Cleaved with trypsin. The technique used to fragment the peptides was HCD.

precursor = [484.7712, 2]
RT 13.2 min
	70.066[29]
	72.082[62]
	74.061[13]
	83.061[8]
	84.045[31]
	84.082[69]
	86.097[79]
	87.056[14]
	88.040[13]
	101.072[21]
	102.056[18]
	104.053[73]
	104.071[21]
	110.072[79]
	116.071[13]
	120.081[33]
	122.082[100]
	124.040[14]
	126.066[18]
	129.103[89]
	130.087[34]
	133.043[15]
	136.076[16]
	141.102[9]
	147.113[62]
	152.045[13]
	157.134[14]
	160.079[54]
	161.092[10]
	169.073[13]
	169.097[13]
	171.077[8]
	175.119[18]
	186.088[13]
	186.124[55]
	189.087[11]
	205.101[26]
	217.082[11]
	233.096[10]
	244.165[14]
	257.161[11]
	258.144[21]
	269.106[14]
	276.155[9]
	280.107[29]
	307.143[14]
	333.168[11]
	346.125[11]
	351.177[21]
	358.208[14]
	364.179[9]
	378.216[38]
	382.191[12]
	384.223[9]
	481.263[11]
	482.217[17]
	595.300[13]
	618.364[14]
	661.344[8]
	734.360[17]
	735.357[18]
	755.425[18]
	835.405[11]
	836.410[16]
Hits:
#1 NVHMIVQK [very high, 99%]
Molecular formula: C42H73N13O11S | Calculated mass: 967.5273 Da | Precursor mass error: +0.5 ppm | Measured neutral mass: 967.528 Da | Order not shown by the fragments: N1-V2, V6-Q7
Ion assignments: Imm-V (72.08), Imm-Q-NH3 (84.05), Imm-K-NH3 (84.08), Imm-L/I (86.10), a1 (87.06), Imm-Q (101.07), Imm-M (104.05), Imm-H (110.07), y1-H2O (129.10), y1-NH3 (130.09), y1 (147.11), a2 (186.12), b4-NH3++ (233.10), y4++ (244.17), y2-H2O (257.16), y2-NH3 (258.14), int HM (269.11), b3-H2O (333.17), b3 (351.18), y6++ (378.22), int HMI (382.19), int VHMI (481.26), b4 (482.22), b5 (595.30), y5 (618.36), y6 (755.43)